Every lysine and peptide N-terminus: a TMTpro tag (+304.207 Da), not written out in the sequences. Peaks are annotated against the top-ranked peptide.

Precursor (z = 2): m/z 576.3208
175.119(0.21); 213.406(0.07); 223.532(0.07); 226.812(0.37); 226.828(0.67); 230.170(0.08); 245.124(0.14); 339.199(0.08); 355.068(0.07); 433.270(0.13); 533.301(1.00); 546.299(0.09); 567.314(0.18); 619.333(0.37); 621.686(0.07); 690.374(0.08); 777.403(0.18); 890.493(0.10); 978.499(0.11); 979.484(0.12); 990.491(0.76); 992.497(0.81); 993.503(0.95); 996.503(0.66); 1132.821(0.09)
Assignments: y1 (175.119) | y2-NH3 (245.124) | b1 (433.270) | y5 (533.301) | p-H2O^2 (567.314) | b3 (619.333) | b4 (690.374) | b5 (777.403) | b6 (890.493)
Proposed sequence: QADASISR (very strong, 99%)
Molecular formula: C41[13C]7H83N13[15N]2O17 | Theoretical neutral mass: 1150.6267 Da | Precursor error: +0.3 ppm | Bonds covered: 6 of 7 | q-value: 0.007 | Neutral mass: 1150.627 Da | Order taken from the database: A2-D3

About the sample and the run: The proteins had been digested by trypsin. Spectrometer: Orbitrap Fusion Lumos.